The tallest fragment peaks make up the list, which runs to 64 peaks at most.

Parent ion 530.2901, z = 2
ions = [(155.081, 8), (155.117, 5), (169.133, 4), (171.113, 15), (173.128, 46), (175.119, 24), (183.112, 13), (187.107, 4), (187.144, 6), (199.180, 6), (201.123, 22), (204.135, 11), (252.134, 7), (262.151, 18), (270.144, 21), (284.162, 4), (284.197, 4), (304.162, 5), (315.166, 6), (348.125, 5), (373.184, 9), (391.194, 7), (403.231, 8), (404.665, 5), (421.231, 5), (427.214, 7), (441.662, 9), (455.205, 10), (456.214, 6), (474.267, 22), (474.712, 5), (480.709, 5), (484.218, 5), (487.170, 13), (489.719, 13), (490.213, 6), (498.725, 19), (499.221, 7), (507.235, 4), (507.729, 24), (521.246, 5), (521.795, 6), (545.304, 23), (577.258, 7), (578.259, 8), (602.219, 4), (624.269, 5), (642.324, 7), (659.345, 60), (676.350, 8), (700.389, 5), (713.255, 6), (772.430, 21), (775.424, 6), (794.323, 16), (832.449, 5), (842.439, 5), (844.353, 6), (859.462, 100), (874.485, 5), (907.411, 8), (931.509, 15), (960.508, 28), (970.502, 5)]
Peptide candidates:
1. VTSLNAAVER (90%)
Modified residues: none
Precursor mass error: -6.0 ppm
Bond coverage: 9 of 9
Neutral mass: 1058.566 Da
What each peak is:
- internal AV, 171.113
- a2, 173.128
- y1, 175.119
- b2-H2O, 183.112
- b2, 201.123
- b3-H2O, 270.144
- y2, 304.162
- internal SLN, 315.166
- y3, 403.231
- y8-H2O²⁺, 421.231
- y4, 474.267
- y5, 545.304
- y6-NH3, 642.324
- y6, 659.345
- y7, 772.430
- y8-NH3, 842.439
- y8, 859.462
- y9, 960.508

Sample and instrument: Material from Nicotiana benthamiana was analysed. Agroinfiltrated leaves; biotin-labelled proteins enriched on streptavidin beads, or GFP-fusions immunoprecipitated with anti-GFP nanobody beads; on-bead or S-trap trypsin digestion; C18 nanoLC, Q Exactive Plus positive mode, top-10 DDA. Experimental condition: material: leaf; treatment: biotin labelling; time: 30 min; extract: streptavidin enrichment of biotinylated proteins. The proteins underwent trypsin digestion. Fragmented by HCD.